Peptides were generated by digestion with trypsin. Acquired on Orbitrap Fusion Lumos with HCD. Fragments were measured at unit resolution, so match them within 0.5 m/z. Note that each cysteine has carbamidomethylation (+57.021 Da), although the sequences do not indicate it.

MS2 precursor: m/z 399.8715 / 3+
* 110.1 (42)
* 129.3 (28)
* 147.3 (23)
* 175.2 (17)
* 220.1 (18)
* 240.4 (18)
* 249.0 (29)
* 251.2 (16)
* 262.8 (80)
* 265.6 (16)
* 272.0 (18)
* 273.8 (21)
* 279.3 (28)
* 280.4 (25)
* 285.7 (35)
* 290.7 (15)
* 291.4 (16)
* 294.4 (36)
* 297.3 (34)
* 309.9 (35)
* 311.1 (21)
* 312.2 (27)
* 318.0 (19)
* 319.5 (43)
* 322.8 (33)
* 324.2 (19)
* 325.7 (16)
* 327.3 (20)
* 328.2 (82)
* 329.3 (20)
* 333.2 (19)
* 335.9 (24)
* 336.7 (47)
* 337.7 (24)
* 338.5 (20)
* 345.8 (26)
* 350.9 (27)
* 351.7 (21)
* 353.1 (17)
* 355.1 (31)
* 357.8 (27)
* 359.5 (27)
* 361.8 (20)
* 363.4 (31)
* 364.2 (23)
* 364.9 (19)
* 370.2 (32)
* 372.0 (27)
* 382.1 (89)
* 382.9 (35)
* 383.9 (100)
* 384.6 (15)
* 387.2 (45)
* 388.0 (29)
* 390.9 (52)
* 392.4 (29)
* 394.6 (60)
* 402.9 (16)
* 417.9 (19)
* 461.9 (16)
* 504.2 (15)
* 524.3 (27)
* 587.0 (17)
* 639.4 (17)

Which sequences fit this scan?
RTEHNQVGEK
Confidence: confident, 98%

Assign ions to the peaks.
imm H: 110.1
b4^2+: 262.8
b5^2+: 319.5
y3: 333.2
b6^2+: 383.9
b3: 387.2
b8^2+ or y8-18^2+: 461.9
b4: 524.3

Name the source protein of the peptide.
Isoform Gamma of Lamina-associated polypeptide 2, isoforms beta/delta/epsilon/gamma (Tmpo, Q61029-4), residues 215 to 224.

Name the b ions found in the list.
b3, b4, b5 and b6.

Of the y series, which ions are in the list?
y3.